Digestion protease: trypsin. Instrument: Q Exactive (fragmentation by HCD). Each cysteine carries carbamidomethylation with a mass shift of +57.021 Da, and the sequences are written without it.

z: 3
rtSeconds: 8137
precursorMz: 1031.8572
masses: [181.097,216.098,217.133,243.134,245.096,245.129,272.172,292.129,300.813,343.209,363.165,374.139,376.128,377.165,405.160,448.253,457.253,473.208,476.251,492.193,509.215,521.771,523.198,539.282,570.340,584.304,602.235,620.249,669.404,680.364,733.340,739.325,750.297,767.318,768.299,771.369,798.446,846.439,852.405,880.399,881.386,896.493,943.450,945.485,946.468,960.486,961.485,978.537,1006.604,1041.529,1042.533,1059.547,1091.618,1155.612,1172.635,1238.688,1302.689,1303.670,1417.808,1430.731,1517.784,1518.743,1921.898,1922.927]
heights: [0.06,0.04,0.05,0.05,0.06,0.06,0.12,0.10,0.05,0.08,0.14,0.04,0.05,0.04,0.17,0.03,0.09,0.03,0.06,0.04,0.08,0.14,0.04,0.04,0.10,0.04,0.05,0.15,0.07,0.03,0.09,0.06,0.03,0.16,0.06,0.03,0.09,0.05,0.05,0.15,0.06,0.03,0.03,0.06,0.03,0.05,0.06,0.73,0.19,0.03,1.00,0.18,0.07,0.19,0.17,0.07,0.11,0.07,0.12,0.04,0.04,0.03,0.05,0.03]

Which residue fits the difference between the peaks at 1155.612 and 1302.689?
The match is phenylalanine (F): gap 147.077, residue mass 147.068.

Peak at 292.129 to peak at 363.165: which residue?
The gap amounts to 71.036; the matching residue is alanine (A) at residue mass 71.037.

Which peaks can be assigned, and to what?
272.172 is y2+; 343.209 is y3+; 457.253 is y4+; 570.340 is y5+; 669.404 is y6+; 798.446 is y7+; 945.485 is y8+; 1042.533 is y9+; 521.771 is y9++; 1155.612 is y10+; 1302.689 is y11+; 1430.731 is y12+; 1517.784 is y13+; 1921.898 is y16+; 961.485 is y16++; 292.129 is b2+; 363.165 is b3+; 476.251 is b4+; 733.340 is b7+; 846.439 is b8+; 960.486 is b9+; 1059.547 is b10+; 1172.635 is b11+; 978.537 is y9-CH4SO+; 1091.618 is y10-CH4SO+; 1238.688 is y11-CH4SO+; 943.450 is b9-NH3+; 1041.529 is b10-H2O+; 448.253 is a4+; 216.098 is internal-SQ; 217.133 is internal-PF-CO; 243.134 is internal-EL; 245.096 is internal-PM(+15.99); 245.129 is internal-PF; 374.139 is internal-PM(+15.99)E; 376.128 is internal-CSQ; 405.160 is internal-PFC; 473.208 is internal-PM(+15.99)EV; 492.193 is internal-PFCS; 523.198 is internal-FCSQ; 620.249 is internal-PFCSQ; 767.318 is internal-PFCSQF

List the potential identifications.
YQALGAELNVLPFCSQFIPM(+15.99)EVINAPR
Estimated probability: 99%
Not ruled out: -

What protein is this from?
Cytosolic 10-formyltetrahydrofolate dehydrogenase (Aldh1l1, P28037), residues 73 to 99; it is shared, with other genes numbering 1.